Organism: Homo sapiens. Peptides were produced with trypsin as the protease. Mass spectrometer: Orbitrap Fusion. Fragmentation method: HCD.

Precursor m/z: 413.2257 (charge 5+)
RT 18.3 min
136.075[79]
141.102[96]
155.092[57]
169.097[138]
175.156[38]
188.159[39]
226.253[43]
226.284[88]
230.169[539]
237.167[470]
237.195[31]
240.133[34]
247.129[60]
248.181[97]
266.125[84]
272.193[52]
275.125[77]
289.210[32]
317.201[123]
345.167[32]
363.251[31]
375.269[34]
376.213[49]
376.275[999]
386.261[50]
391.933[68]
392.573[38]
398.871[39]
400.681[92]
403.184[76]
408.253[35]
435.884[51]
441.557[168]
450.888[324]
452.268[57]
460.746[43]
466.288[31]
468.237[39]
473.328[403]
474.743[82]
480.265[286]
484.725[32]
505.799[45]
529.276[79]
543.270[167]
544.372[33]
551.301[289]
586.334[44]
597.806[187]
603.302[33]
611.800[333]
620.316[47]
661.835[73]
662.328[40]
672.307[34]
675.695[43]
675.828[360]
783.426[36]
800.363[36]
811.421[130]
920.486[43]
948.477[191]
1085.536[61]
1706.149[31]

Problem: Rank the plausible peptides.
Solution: (+229.16)-SYAPYHHHQPAAPK(+229.16) [99%]

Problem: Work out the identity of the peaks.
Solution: immonium Y at 136.075, internal-AP-CO at 141.102, internal-AP at 169.097, intact tag at 230.169, y2^2 at 237.167, internal-PAA at 240.133, internal-HH-CO at 247.129, internal-HQ at 266.125, internal-HH at 275.125, a1 at 289.210, b1 at 317.201, y1 at 376.275, internal-HHQ at 403.184, b9^3 at 450.888, a2 at 452.268, y2 at 473.328, b6^2 at 474.743, b2 at 480.265, b7^2 at 543.270, b3 at 551.301, b8^2 at 611.800, b9^2 at 675.828, a5 at 783.426, b5 at 811.421, a6 at 920.486, b6 at 948.477, b7 at 1085.536

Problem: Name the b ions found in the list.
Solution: b1, b2, b3, b5, b6, b7, b8 and b9.

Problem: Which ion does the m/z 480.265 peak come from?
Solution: Assignment for m/z 480.265: b2, i.e. the first 2 residues (SY), charge 1+.